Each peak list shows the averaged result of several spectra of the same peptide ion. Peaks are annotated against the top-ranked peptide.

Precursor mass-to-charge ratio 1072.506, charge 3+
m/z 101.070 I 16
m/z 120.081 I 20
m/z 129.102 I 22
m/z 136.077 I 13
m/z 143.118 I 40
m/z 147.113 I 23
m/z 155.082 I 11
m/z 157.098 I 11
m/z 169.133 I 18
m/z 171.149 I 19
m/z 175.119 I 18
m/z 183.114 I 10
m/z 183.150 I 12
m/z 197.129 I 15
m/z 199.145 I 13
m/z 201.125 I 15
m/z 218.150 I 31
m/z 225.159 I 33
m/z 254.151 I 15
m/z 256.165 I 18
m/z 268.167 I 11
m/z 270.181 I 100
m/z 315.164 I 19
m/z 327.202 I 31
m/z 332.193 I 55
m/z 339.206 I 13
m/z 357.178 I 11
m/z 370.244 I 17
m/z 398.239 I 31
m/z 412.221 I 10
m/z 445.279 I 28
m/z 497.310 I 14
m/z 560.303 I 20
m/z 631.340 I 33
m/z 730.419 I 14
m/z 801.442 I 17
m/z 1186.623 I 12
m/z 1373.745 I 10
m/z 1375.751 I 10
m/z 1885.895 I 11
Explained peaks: 147.113 y1 +K, 218.150 y2 +A, 332.193 y3 +N, 445.279 y4 +I, 560.303 y5 +D, 631.340 y6 +A, 801.442 y8 +AV, 199.145 b2 +VV, 256.165 b3 +G, 327.202 b4 +A, 129.102 y1-H2O, 201.125 y2-NH3, 315.164 y3-NH3, 171.149 a2, 155.082 internal GP, 157.098 internal VG, 169.133 internal PV-CO, 197.129 internal PV, 254.151 internal GPV, 268.167 internal PVA, 357.178 internal AVAD, 101.070 immonium Q, 120.081 immonium F, 136.077 immonium Y
Sequence: VVGAM[+15.9949]TGPVAQY[+162.0528]GDQEFTGAEQAVADINAK
Est. probability: 0.85
Could also be: another sequence or form (0.15)
PTMs: oxidation on M5 and a hexose on Y12 | Calculated monoisotopic mass: 3214.4976 Da | Bond coverage: 10 of 29

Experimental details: Sample: Escherichia coli. Ion dissociation was performed by HCD.